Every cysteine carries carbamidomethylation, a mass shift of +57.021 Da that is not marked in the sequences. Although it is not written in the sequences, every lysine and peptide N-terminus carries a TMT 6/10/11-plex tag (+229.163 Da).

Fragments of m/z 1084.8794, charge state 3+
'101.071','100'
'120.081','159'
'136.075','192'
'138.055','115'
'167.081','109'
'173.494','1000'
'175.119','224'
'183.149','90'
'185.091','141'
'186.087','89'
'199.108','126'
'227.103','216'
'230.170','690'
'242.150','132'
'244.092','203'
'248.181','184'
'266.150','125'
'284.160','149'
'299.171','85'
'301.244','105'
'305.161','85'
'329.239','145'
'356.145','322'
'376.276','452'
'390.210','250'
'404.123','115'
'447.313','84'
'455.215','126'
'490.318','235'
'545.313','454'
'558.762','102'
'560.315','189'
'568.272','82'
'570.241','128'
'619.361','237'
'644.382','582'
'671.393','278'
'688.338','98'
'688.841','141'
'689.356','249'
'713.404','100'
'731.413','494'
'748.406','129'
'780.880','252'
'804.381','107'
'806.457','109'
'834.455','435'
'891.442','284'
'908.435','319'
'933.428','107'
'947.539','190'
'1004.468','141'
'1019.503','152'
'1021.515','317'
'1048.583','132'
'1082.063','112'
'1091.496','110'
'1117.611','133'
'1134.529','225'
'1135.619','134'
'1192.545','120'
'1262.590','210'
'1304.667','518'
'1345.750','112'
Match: VTDVSCQDQIQGAGFLPSVLCEENK
Confidence: 99%
PTMs: only the fixed ones
Elemental formula: C133[13C]8H228N34[15N]2O47S2
Calculated monoisotopic mass: 3251.6208 Da
Mass error: -1.4 ppm
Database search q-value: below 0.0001
Stretches of unproven order: T2-D3, I10-L16, P17-V19
Annotation: 230.17 -> tag ion | 644.38 -> b4 | 1304.67 -> y9 | 731.41 -> b5 | 545.31 -> b3 | 376.28 -> y1 | 908.44 -> y5 | 1021.52 -> y6 | 891.44 -> b6 | 619.36 -> y3 | 490.32 -> y2 | 1134.53 -> b8 | 1262.59 -> b9 | 120.08 -> imm(F) | 1019.50 -> b7 | 284.16 -> internal PSV | 329.24 -> b1 | 748.41 -> y4 | 266.15 -> internal PSV-18 | 404.12 -> internal CQD | 301.24 -> a1 | 101.07 -> imm(Q) | 713.40 -> b5-18 | 186.09 -> internal GAG | 299.17 -> internal IQG

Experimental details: The sample analysed here came from Sus scrofa domesticus. The sample: strain: Large White; material: myocardial tissue. Digestion enzyme: trypsin. The fragmentation method was HCD, and the measurements were made on Orbitrap Fusion.